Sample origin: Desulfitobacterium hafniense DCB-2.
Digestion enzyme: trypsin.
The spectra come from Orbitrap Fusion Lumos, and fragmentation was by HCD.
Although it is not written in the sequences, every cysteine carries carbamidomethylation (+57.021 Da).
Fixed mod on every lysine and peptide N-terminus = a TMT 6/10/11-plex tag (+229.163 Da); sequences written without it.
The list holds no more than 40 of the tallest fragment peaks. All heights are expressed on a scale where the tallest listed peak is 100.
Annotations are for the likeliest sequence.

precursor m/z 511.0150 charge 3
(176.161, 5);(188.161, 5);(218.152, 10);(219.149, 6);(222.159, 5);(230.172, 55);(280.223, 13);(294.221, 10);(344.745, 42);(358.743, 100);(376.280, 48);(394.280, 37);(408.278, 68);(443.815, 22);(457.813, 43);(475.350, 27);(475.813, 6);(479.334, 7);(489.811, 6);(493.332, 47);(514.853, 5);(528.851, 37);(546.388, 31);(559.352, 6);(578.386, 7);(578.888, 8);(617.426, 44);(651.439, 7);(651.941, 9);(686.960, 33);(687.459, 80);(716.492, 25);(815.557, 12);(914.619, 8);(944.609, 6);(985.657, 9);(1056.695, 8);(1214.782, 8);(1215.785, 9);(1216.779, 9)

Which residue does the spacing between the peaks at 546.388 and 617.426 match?
That is a gap of 71.038, so it matches alanine (A) (residue mass 71.037).

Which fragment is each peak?
376.280 is y1 +K | 475.350 is y2 +V | 546.388 is y3 +A | 617.426 is y4 +A | 716.492 is y5 +V | 944.609 is y7 +EV | 294.221 is b1^2 +K | 358.743 is b2^2 +E | 815.557 is b3 +V | 408.278 is b3^2 | 914.619 is b4 +V | 457.813 is b4^2 | 985.657 is b5 +A | 493.332 is b5^2 | 1056.695 is b6 +A | 528.851 is b6^2 | 578.386 is b7^2 +V | 230.172 is whole tag | 578.888 is b7^2 iso1

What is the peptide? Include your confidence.
  KEVVAAVK	99%

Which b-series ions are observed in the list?
b1, b2, b3, b4, b5, b6 and b7.

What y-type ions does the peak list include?
y1, y2, y3, y4, y5 and y7.